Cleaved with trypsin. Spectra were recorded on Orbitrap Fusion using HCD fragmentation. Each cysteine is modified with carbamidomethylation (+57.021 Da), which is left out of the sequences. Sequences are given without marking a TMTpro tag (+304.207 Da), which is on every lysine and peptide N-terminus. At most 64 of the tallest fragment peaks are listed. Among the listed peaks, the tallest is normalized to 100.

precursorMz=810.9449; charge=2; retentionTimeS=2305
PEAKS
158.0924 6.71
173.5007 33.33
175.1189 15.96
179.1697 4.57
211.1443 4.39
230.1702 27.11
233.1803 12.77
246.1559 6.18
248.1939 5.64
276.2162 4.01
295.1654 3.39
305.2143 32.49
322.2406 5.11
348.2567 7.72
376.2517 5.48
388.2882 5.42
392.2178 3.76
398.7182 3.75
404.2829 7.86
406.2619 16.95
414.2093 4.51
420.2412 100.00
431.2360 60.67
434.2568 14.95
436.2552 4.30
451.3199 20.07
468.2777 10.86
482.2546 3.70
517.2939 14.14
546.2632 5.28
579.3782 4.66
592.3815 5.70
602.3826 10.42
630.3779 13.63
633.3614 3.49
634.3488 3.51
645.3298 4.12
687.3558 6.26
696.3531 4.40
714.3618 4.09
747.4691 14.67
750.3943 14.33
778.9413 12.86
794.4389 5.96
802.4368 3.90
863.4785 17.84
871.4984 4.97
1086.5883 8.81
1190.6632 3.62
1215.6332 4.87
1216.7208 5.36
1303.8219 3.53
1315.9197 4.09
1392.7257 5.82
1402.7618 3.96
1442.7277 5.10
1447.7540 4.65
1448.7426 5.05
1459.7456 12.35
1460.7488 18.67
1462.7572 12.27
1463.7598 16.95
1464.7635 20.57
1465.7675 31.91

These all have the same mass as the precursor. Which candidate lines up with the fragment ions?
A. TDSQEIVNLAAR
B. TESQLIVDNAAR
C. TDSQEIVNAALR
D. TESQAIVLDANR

Option B.

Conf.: 99%
Assigned peaks: y1-NH3 at 158.0924, y1 at 175.1189, y2 at 246.1559, tag ion at 305.2143, b1 at 406.2619, y4-NH3 at 414.2093, y4 at 431.2360, y8^2+ at 436.2552, b2-H2O at 517.2939, y5 at 546.2632, y6 at 645.3298, b4 at 750.3943, parent-NH3^2+ at 802.4368, b5 at 863.4785, y8 at 871.4984, y10 at 1086.5883, b8 at 1190.6632, y11 at 1215.6332